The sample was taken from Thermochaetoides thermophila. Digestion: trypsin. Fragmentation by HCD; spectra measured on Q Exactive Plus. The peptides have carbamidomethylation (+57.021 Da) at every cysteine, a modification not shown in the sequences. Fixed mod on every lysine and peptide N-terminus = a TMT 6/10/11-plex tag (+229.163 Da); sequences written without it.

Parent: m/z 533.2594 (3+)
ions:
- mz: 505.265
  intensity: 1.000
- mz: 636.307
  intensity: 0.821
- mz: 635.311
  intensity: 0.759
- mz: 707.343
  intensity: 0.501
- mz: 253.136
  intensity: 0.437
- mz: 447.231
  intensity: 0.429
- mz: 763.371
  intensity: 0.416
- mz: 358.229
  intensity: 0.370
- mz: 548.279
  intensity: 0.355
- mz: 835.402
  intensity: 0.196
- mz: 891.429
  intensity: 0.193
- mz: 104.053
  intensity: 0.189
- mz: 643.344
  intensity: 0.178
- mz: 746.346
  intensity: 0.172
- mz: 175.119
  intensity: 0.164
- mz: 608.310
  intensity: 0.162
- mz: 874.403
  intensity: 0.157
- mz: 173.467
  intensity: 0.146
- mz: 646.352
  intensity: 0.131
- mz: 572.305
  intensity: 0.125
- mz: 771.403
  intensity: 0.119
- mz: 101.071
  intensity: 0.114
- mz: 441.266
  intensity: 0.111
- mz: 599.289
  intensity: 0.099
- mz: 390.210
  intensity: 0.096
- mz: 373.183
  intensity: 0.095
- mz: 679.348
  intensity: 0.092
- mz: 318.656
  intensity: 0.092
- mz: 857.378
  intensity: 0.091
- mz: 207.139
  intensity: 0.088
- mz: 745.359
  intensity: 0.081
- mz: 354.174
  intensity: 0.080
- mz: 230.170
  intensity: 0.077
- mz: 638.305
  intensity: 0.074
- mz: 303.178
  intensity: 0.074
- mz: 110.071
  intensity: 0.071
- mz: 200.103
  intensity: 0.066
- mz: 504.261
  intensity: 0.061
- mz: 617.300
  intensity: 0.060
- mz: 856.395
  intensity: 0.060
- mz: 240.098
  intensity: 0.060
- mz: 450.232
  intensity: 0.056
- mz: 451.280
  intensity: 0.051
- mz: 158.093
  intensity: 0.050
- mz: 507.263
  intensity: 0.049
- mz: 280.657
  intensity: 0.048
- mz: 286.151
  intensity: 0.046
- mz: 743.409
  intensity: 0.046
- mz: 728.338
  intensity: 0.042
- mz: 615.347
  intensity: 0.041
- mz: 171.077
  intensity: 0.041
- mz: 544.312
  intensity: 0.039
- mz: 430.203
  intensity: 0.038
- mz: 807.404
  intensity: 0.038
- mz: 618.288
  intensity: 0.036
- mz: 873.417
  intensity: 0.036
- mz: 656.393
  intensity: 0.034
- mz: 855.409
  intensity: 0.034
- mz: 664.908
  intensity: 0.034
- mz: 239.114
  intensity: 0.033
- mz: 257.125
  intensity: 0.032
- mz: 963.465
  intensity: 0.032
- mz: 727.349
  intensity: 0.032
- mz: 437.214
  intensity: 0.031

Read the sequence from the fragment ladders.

The precursor m/z of 533.2594 at charge 3+ translates to a neutral mass of 1596.756 Da.

y-ion series, C-terminus onward, starting at 19.018 (water plus a proton):
y1 175.119: +156.101 = R
y 303.178: +128.059 = maybe Q, or A + G; order not shown
y 390.210: +87.032 = S
y 447.231: +57.021 = G
y 548.279: +101.048 = T
y 635.311: +87.032 = S
y 763.371: +128.060 = Q
y 891.429: +128.058 = Q
Gap between the last y ion and the whole peptide (MH+): 706.33 = a gap of unknown composition

With a proton (1.007) as the starting point, the b ladder from the N-terminus reads:
b1 358.229: +357.222 = Q with the terminal +229.16
b2 505.265: +147.036 = M(+15.99)
b3 636.307: +131.042 = M
b4 707.343: +71.036 = A
b5 835.402: +128.059 = Q
b6 963.465: +128.063 = Q

Partial sequence: QM[+15.9949]MAQQSTGS[128.059 Da]R.

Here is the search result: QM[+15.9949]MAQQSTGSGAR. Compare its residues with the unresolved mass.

- GA: calculated 128.059, observed 128.059
Its calculated mass is 1596.755 Da, and the precursor gives 1596.756.

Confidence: 0.99
Assignments: imm. Q (101.071); imm. M (104.053); y1-NH3 (158.093); y1 (175.119); int AQ (200.103); cleaved tag (230.170); int QQ (257.125); y3-NH3 (286.151); y3 (303.178); b1 (358.229); y4-NH3 (373.183); y4 (390.210); y5-NH3 (430.203); y9-H2O^2+ (437.214); b2-CH4SO (441.266); y5 (447.231); b2 (505.265); y6 (548.279); b3-CH4SO (572.305); a3 (608.310); y7-H2O (617.300); y7 (635.311); b3 (636.307); b4-CH4SO (643.344); a4 (679.348); b4 (707.343); y8-H2O (745.359); y8-NH3 (746.346); y8 (763.371); b5-CH4SO (771.403); a5 (807.404); b5 (835.402); y9-H2O (873.417); y9-NH3 (874.403); y9 (891.429); b6 (963.465)